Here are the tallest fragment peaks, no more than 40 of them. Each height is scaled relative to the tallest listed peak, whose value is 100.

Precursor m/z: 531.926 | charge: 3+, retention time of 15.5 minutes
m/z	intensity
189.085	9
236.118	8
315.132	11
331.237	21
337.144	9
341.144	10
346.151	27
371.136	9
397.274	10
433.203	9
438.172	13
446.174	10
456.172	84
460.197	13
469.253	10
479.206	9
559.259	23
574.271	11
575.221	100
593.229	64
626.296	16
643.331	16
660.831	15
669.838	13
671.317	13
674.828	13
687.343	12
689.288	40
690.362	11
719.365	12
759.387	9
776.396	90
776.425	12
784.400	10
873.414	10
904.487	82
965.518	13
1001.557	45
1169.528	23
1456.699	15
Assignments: 331.237 = y3 | 341.144 = PEN internal | 346.151 = b3-H2O | 456.172 = PEND internal | 460.197 = b4-H2O | 575.221 = b5-H2O | 593.229 = b5 | 671.317 = y13-H2O++ | 719.365 = y7 | 776.396 = y8 | 904.487 = y9 | 1001.557 = y10 | 1456.699 = y14
ID: HPENDPKGEGMAIAK
Reliability: 0.90
Intensity explained: 62%
Neutral mass: 1592.756 Da
Peptide ends: one end was not made by the enzyme
Residues the ladder does not order: P2-D5, E9-A12, I13-K15

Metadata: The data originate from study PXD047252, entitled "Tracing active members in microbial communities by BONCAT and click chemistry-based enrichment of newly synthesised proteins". The study covers Saccharomyces cerevisiae and Escherichia coli str. K-12 substr. W3110. Sample details: extract: newly synthesised protein eluate (amino acid-blocked streptavidin beads). Proteolytic enzyme: trypsin. Instrument of acquisition: Bruker Daltonics timsTOF series.